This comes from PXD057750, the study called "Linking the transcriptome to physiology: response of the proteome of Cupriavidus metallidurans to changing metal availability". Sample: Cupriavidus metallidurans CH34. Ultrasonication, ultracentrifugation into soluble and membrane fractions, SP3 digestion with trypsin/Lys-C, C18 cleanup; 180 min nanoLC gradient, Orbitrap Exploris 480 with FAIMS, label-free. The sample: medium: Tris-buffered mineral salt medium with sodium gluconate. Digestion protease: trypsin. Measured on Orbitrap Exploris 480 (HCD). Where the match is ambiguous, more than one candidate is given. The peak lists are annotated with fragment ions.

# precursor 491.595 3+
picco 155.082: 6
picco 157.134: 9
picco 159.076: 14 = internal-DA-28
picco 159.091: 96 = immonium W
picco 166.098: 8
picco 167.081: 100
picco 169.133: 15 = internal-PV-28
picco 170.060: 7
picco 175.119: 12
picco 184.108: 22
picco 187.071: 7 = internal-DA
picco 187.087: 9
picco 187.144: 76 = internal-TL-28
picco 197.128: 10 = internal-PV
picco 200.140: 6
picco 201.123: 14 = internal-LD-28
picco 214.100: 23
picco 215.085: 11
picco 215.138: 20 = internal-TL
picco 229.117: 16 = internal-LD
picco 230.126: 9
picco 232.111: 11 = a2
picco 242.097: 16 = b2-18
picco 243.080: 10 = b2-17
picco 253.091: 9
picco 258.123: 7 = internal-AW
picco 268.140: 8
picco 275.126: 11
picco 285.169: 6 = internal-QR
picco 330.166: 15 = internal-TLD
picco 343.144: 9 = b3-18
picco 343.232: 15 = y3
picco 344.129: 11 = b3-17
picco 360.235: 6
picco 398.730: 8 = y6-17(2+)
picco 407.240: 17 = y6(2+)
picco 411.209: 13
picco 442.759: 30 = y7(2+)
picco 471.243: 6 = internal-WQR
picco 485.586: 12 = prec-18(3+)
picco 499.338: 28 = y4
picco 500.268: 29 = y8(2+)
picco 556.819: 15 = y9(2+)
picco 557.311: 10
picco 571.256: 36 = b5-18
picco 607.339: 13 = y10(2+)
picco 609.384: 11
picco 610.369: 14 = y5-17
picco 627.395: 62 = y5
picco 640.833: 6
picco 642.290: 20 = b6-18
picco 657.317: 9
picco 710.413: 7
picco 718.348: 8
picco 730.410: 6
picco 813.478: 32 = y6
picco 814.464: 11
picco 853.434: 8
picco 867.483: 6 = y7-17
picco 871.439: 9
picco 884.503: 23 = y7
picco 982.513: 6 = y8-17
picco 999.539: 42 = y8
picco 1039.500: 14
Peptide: QMTLDAWQRPVK 99%
Modifications: none | Molecular formula: C65H105N19O18S | Theoretical neutral mass: 1471.7606 Da | Share of listed intensity explained: 68% | Backbone bonds with an ion: 8 of 11 | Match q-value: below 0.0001 | Taxon: Cupriavidus metallidurans | Measured neutral mass: 1471.763 Da | Stretches of unproven order: Q1-M2, P10-K12